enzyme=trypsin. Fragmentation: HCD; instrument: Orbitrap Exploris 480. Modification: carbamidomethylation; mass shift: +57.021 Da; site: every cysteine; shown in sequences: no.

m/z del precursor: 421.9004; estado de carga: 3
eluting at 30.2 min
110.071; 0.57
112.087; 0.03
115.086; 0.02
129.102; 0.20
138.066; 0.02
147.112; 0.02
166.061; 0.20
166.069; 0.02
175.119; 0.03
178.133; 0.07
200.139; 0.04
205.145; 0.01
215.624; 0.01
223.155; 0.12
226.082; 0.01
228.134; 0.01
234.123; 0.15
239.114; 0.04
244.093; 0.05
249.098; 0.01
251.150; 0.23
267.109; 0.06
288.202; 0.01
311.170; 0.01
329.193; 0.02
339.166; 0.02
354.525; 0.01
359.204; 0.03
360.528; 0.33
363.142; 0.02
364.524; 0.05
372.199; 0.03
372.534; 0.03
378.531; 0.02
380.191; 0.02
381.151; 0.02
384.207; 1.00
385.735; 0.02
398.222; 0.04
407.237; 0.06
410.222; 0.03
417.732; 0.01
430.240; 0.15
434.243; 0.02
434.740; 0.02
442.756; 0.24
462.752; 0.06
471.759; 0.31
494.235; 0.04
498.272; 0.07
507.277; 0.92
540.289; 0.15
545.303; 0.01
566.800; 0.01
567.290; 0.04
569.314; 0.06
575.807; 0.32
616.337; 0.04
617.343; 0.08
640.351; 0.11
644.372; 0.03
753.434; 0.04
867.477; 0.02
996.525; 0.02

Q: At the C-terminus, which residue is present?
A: Alanine, written A.

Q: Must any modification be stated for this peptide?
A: No modifications to list.

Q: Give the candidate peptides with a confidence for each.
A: LHENIARPSRA, 0.99

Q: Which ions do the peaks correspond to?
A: y4 (430.24), y4 2+ (215.62), y6 2+ +AR (329.19), y7 2+ +I (385.74), y8 2+ +N (442.76), y9 2+ +E (507.28), y10 2+ +H (575.81), y10 3+ (384.21), b2 +LH (251.15), b3 +E (380.19), b4 +N (494.24), b7 2+ +IAR (417.73), y5-NH3 (569.31), y6-NH3 (640.35), y7-NH3 (753.43), y8-NH3 (867.48), y8-NH3 2+ (434.24), y9-NH3 (996.53), y9-H2O 2+ (498.27), y10-H2O 2+ (566.80), y10-NH3 2+ (567.29), a2 (223.16), int NI-CO (200.14), int EN-H2O (226.08), int NI (228.13), int HE-CO (239.11), int EN (244.09), int HE-H2O (249.10), int HE (267.11), int HEN-H2O (363.14), int HEN (381.15), imm(H) (110.07), imm(R-NH3) (112.09)